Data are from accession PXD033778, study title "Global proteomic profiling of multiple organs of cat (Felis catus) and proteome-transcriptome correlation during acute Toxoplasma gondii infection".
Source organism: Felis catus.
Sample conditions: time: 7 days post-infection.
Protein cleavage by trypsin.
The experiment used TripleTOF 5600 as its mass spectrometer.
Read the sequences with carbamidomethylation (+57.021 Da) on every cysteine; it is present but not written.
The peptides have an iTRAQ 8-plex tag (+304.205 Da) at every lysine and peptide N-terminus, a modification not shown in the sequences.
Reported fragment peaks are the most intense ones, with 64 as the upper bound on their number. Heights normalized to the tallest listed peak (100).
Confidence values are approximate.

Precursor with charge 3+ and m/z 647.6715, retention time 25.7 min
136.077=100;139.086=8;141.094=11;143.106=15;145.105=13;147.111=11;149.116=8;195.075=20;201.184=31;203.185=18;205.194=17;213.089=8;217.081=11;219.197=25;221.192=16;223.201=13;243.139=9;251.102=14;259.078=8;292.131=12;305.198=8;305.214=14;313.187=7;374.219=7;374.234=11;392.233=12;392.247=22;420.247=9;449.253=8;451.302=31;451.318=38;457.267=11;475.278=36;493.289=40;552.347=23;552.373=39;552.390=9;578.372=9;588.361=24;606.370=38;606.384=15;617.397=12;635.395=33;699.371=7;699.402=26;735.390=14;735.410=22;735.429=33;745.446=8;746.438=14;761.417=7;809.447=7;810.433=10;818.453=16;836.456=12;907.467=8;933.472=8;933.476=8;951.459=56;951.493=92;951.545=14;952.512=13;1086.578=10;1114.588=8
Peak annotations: imm(Y) (136.08), b6 (951.49), b2 (493.29), y2 (552.37), y1 (451.32), b3 (606.37), b2-18 (475.28), y3 (699.40), b3-18 (588.36), b1 (392.25), b4 (735.41), b5-18 (818.45), whole tag (305.21), b5 (836.46), YQ internal (292.13), TD internal (217.08), y4-17 (810.43), a3 (578.37), b6-18 (933.48), y4-18 (809.45)
Matches:
#1 STLETDYQM[Oxidation]TK | 99%
Molecular formula: C69[13C]14H137N19[15N]2O29S | Mass error: -4.9 ppm | Backbone bonds with an ion: 9 of 10 | From protein: Adenosine deaminase (ADA, A0ABI7YI20) | Position in protein: 302-312 | Species: Felis catus | Order not shown by the fragments: Y7-Q8